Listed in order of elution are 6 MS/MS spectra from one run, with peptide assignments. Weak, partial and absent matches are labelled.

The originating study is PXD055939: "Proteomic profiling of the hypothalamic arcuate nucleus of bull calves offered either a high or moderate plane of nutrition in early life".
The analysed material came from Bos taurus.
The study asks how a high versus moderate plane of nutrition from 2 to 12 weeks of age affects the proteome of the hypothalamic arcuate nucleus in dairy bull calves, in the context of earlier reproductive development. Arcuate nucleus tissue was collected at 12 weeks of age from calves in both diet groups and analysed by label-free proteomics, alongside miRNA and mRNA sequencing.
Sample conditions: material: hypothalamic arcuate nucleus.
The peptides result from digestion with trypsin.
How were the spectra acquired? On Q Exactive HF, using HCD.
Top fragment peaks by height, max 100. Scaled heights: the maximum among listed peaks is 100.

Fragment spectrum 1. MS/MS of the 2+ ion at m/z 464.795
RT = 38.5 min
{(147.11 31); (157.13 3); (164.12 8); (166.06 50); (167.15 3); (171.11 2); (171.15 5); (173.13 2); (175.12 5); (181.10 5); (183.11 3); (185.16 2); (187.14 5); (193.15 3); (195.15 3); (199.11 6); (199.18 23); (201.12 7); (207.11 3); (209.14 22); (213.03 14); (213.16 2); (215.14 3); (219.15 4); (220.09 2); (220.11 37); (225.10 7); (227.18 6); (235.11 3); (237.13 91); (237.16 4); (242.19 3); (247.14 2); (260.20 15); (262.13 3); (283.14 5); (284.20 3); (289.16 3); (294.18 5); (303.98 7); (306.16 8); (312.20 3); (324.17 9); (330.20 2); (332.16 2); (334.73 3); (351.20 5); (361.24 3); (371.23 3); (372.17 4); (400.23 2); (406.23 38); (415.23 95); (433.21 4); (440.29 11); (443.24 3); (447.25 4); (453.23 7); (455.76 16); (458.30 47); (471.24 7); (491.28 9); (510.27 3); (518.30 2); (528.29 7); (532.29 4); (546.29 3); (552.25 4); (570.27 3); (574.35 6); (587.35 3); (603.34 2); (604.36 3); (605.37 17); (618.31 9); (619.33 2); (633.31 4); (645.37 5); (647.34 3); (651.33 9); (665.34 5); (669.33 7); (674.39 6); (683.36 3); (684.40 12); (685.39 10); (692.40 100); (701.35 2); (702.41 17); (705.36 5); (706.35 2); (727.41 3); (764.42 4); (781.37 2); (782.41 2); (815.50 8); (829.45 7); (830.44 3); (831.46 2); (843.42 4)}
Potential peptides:
1. LLQRSRR 50%
2. ILQQSIVK 5%
Identified fragments for the first candidate:
y1+	175.12
a2+	199.18
b2+	227.18
y4+	574.35
y5-H2O+	684.40
y5-NH3+	685.39
y5+	702.41
y6+	815.50
Probable co-eluting peptide: VHSFPTLK/2 at m/z 464.77, with y1+ 147.11, b2+ 237.13, y2+ 260.20, b3+ 324.17, y3+ 361.24, y4+ 458.30, b4+ 471.24, y5+ 605.37, b6+ 669.33, y6+ 692.40, y7+ 829.45

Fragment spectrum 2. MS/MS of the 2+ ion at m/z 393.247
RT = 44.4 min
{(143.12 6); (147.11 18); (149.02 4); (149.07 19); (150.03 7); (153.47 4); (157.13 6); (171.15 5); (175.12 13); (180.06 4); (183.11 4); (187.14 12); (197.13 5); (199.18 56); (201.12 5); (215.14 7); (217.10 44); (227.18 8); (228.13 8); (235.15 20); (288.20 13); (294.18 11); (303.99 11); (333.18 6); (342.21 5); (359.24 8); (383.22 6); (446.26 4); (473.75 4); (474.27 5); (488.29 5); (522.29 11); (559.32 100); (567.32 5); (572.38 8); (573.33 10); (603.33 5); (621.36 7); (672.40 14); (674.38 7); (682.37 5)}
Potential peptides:
1. IIAEALR 50%
2. ILAEAIR 50%
Identified fragments for the first candidate:
y1+	175.12
a2+	199.18
b2+	227.18
y2+	288.20
y3-NH3+	342.21
y3+	359.24
y4+	488.29
y5+	559.32
y6+	672.40

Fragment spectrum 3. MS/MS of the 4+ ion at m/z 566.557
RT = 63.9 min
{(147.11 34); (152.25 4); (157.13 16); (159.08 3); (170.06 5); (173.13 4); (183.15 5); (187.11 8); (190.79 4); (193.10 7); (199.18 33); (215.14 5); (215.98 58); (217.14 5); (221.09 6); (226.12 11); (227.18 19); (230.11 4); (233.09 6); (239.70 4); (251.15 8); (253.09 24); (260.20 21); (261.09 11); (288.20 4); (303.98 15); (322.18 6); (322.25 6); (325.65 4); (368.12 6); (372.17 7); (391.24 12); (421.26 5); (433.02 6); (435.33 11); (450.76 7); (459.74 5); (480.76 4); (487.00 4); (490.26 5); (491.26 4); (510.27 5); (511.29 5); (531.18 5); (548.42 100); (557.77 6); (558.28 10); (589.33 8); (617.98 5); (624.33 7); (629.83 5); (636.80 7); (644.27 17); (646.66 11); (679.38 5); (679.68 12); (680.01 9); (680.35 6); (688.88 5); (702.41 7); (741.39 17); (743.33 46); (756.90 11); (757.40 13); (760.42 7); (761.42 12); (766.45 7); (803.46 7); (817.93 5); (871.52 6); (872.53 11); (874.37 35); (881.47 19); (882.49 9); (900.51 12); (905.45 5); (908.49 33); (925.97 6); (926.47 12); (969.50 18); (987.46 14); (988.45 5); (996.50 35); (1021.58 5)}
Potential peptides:
1. LLVSSEDYGRDLTGVQNLRK 40%
Identified fragments:
y1+	147.11
a2+	199.18
b2+	227.18
y17+++	646.66
y18+++	679.68
y13++	760.42
y14++	817.93
y16++	925.97
y16++ isotope	926.47
y17++	969.50

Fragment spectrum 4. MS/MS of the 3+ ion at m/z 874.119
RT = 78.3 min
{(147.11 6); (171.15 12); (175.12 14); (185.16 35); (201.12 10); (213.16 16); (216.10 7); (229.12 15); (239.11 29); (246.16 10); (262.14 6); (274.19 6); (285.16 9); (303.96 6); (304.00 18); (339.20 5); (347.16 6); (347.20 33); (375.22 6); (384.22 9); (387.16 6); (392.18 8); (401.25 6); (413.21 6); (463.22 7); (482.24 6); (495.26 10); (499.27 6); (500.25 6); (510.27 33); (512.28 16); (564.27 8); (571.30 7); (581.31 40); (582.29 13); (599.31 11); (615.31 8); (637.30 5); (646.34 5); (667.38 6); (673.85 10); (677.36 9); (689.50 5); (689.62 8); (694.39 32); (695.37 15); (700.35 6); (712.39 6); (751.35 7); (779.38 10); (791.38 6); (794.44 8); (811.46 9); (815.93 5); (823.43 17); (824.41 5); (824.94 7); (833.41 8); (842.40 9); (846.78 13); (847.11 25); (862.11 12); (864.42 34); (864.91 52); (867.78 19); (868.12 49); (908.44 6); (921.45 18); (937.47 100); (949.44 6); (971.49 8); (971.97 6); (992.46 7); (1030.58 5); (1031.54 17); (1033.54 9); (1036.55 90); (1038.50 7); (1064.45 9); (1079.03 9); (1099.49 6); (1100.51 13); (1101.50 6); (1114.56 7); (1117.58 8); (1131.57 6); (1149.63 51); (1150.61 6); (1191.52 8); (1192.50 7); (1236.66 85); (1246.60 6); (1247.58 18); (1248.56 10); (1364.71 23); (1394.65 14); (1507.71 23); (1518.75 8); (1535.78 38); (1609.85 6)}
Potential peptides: unknown
Seems to contain ions of: VIGNQSLVNELAYTAR/2 at m/z 874.47, with y1+ 175.12, b2+ 213.16, y2+ 246.16, y3+ 347.20, b4+ 384.22, y4+ 510.27, b5+ 512.28, y5+ 581.31, y6+ 694.39, y7+ 823.43, y8+ 937.47, y9+ 1036.55, y10+ 1149.63, y11+ 1236.66, y12+ 1364.71, y14+ 1535.78

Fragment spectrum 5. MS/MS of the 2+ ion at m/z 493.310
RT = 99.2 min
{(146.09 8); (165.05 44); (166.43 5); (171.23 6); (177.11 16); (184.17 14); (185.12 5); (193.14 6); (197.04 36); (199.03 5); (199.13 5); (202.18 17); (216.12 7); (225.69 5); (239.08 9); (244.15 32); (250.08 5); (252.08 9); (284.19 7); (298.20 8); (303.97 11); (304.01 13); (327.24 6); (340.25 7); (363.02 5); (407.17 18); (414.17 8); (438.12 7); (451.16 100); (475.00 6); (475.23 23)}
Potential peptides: none found

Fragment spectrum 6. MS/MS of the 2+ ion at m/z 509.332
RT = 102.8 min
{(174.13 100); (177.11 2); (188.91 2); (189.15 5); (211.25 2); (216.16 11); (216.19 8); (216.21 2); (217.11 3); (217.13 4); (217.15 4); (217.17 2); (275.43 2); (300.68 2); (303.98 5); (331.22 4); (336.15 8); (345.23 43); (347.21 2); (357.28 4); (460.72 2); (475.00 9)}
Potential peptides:
1. ALYLLLRR 30%
Identified fragments:
y2+	331.22